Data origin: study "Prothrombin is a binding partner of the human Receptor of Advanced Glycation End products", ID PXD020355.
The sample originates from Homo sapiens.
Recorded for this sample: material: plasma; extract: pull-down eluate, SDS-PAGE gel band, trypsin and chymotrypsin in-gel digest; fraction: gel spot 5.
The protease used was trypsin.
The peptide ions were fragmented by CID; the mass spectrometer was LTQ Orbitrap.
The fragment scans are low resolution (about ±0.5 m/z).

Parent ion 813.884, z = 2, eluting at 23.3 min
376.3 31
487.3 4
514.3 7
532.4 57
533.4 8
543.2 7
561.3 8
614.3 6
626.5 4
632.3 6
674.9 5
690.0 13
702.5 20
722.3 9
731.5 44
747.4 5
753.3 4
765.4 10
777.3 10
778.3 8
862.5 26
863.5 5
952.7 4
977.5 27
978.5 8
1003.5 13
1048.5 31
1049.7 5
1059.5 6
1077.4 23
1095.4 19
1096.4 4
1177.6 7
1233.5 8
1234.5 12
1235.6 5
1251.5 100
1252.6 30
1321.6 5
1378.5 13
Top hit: TFGSGEADC[+57.0215]GLRPLF, probability 99%
Mods: carbamidomethylation on C9
Monoisotopic mass: 1625.7508 Da
Share of listed intensity explained: 88%
Cleavages seen: 11 of 14
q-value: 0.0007
From protein: Prothrombin (F2, P00734)
Order not fixed by the main ion series: T1-F2, S4-G5, G10-L11
Fragment ions:
y3: 376.3
y4-H2O: 514.3
y4: 532.4
y4 13C: 533.4
b6-H2O: 561.3
b12++: 626.5
b7-H2O: 632.3
b13++: 674.9
y13++: 690.0
y6: 702.5
b14++: 731.5
b8-H2O: 747.4
b8: 765.4
y7: 862.5
y7 13C: 863.5
y8: 977.5
y8 13C: 978.5
y9: 1048.5
y9 13C: 1049.7
b11-H2O: 1077.4
b11: 1095.4
b11 13C: 1096.4
y10: 1177.6
b12-H2O: 1233.5
y11 or b12-NH3: 1234.5
b12: 1251.5
b12 13C: 1252.6
y12: 1321.6
y13: 1378.5